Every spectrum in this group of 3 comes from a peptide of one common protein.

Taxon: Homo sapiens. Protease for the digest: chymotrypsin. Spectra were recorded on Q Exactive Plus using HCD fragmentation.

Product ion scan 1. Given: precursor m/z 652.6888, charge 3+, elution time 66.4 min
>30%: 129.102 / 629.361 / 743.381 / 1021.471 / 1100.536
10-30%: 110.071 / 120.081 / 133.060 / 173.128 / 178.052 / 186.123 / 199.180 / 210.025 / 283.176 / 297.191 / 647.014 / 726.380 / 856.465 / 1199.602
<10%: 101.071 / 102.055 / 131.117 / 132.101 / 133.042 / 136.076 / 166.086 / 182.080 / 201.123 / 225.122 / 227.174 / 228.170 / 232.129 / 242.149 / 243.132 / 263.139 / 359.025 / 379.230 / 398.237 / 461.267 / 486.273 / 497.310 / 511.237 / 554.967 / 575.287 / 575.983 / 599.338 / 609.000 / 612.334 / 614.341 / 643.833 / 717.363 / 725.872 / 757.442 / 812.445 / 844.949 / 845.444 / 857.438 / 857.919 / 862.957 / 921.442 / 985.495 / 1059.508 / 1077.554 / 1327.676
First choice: RWLSAEIEDVKPAKTVN
Estimated confidence: near certain, 99%
Annotation: [(1100.536, "b9"), (629.361, "y6"), (743.381, "b6"), (1199.602, "b10"), (133.060, "y1"), (297.191, "int KPA"), (647.014, "prec-NH3³⁺"), (856.465, "b7"), (614.341, "b5"), (497.310, "int PAKTV"), (812.445, "b14²⁺"), (102.055, "Imm-E"), (398.237, "int PAKT"), (486.273, "y9²⁺"), (232.129, "y2"), (612.334, "y6-NH3"), (461.267, "y4"), (379.230, "y7²⁺")]

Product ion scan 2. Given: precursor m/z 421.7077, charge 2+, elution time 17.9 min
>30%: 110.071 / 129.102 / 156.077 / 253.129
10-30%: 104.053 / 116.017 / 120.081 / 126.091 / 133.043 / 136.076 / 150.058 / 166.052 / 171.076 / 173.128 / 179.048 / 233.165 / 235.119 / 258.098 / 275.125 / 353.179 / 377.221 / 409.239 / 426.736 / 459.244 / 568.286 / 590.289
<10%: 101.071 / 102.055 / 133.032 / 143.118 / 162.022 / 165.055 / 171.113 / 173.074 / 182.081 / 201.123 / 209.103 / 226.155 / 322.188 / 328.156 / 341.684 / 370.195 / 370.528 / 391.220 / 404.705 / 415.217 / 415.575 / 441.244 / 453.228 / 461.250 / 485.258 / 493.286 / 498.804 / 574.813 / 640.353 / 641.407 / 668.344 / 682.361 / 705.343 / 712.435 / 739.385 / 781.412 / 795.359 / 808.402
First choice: HHALMPH
Estimated confidence: near certain, 99%
Annotation: [(110.071, "Imm-H"), (156.077, "y1"), (253.129, "y2"), (235.119, "y2-H2O"), (353.179, "y6²⁺"), (275.125, "b2"), (104.053, "Imm-M"), (590.289, "b5"), (568.286, "y5"), (459.244, "b4"), (322.188, "int HAL"), (328.156, "b3-H2O"), (453.228, "int HALM"), (705.343, "y6")]

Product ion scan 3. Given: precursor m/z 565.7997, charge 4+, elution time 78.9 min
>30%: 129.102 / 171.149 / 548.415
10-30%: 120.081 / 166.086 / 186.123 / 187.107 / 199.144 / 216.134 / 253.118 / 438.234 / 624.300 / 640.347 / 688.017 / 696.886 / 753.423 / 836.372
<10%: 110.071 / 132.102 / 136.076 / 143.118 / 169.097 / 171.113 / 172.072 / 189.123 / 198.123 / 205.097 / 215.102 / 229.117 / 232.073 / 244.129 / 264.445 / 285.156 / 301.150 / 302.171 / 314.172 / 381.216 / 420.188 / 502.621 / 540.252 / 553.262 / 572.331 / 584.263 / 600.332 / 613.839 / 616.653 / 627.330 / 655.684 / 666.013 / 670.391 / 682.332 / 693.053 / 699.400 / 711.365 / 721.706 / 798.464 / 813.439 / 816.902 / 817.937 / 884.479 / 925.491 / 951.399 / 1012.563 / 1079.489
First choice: VVDVSKGIVNAVKDPDAN(deam)GKSF
Estimated confidence: near certain, 99%
Annotation: [(171.149, "a2"), (199.144, "b2"), (187.107, "int VS"), (836.372, "y8"), (688.017, "y20³⁺"), (186.123, "int KG"), (216.134, "int SK"), (120.081, "Imm-F"), (253.118, "y2"), (166.086, "y1"), (624.300, "y6"), (438.234, "y4"), (816.902, "y16²⁺"), (215.102, "int VD"), (285.156, "int VNA"), (1079.489, "y10"), (540.252, "y10²⁺"), (951.399, "y9"), (143.118, "int GI-CO"), (553.262, "y5"), (381.216, "y3"), (314.172, "b3"), (584.263, "int PDAN(deam)GK"), (171.113, "int GI"), (301.150, "int N(deam)GK"), (169.097, "int VS-H2O"), (682.332, "y13²⁺"), (244.129, "int KD"), (627.330, "b19³⁺"), (798.464, "b8"), (616.653, "y18³⁺"), (198.123, "int SK-H2O")]

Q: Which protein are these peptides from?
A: NADH dehydrogenase [ubiquinone] 1 alpha subcomplex subunit 9, mitochondrial (NDUFA9, Q16795).

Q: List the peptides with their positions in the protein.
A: HHALMPH (37-43), VVDVSKGIVNAVKDPDANGKSF (242-263), RWLSAEIEDVKPAKTVN (360-376).

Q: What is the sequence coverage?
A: That is 46 of 377 residues, so 12%.